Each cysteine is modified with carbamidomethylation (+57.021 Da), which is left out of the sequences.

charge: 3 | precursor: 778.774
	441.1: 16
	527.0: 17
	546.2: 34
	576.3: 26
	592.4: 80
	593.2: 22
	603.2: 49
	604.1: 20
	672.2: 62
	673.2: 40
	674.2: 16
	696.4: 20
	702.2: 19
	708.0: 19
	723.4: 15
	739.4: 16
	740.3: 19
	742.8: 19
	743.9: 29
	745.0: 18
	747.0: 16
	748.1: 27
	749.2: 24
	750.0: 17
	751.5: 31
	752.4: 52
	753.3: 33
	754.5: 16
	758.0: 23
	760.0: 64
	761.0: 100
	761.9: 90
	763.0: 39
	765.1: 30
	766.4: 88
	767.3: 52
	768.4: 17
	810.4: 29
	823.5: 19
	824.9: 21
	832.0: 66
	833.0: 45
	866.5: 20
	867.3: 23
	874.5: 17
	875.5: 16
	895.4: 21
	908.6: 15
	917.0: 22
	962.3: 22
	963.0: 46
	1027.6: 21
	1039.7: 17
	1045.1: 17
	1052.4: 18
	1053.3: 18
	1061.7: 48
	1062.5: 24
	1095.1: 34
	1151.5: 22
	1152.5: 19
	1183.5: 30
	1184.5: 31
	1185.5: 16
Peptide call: WAMLAVPGILVPEALGLGNWVK, uncertain; WAMLAVPGIIVPEALGLGNWVK, uncertain
The I/L forms fit the peaks equally well.
Annotated peaks (top candidate): y_4 546.2, y_5 603.2, y_11 1183.5, y_11^2 592.4, y_16^2 832.0, y_18^2 917.0, b_6 672.2, b_10 1052.4, b_11 1151.5, b_11^2 576.3, b_17^2 866.5, b_20^2 1045.1, y_5+i 604.1, b_11+i 1152.5

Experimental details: Digestion protease: trypsin. Spectra were acquired by CID fragmentation. Low-resolution MS/MS; allow 0.5 m/z on fragment masses.